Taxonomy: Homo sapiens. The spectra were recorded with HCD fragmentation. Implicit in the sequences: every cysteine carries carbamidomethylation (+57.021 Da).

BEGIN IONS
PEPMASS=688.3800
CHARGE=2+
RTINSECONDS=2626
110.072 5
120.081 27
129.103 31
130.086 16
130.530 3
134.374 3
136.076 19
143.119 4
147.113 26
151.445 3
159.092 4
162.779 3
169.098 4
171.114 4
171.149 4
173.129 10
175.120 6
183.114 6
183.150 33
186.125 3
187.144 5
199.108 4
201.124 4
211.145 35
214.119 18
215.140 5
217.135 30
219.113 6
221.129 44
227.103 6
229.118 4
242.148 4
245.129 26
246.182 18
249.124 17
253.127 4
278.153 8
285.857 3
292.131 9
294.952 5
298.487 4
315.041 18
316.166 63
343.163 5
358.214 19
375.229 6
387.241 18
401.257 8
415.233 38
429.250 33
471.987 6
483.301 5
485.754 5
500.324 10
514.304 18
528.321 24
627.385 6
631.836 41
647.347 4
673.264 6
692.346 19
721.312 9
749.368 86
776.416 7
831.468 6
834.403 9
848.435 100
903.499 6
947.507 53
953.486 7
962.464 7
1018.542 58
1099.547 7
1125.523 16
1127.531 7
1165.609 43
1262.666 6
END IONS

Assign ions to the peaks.
147.113 y1 +K | 246.182 y2 +V | 375.229 y3 +E | 692.346 y6 +STE | 749.368 y7 +G | 848.435 y8 +V | 947.507 y9 +V | 1018.542 y10 +A | 1165.609 y11 +F | 1262.666 y12 +P | 631.836 y12++ | 211.145 b2 +LP | 358.214 b3 +F | 429.250 b4 +A | 528.321 b5 +V | 627.385 b6 +V | 129.103 y1-H2O | 130.086 y1-NH3 | 183.150 a2 | 401.257 a4 | 500.324 a5 | 143.119 int(AV-CO) | 171.114 int(AV) | 201.124 int(EV-CO) | 217.135 int(PF-CO) | 219.113 int(FA) | 229.118 int(EV) | 245.129 int(PF) | 316.166 int(PFA) | 415.233 int(PFAV) | 514.304 int(PFAVV) | 120.081 F immonium

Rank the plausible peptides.
1. LPFAVVGSTEEVK | 0.99